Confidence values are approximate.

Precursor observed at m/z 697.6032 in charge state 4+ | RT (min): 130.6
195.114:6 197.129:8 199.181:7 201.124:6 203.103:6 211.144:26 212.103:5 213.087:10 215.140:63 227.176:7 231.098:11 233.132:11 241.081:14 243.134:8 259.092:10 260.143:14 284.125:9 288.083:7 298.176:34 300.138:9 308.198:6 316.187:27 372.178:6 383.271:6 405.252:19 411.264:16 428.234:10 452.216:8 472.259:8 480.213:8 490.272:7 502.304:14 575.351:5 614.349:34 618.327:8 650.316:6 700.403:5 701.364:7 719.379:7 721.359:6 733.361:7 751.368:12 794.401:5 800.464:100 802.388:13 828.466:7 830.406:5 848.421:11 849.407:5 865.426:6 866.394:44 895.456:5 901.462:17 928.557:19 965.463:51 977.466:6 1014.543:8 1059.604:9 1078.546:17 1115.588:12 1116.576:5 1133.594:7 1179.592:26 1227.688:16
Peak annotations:
y_5 575.351
y_7 800.464
y_8 928.557
y_9 1059.604
y_11 1227.688
y_11^2 614.349
y_15^2 865.426
b_2 211.144
b_3 308.198
b_4 405.252
b_5 502.304
b_7 700.403
b_8 828.466
int(DPA) 284.125
int(PAM) 300.138
int(PAMK) 428.234
int(PPPPTQ) 618.327
What it could be:
#1 PLPPPPTQTEEEEDPAMKPQSVLTR - very strong, 99%
Mods: none; Calculated monoisotopic mass: 2786.3797 Da; Precursor error: +1.4 ppm; Bonds covered: 12 of 24; From protein: Tight junction protein 1 (TJP1, Q07157); Location: 1243-1267; Protein's organism: Homo sapiens

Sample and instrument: The sample is from Homo sapiens. Sample details: material: cell line; strain: CAOV3. Digest: trypsin. Fragmentation technique: HCD.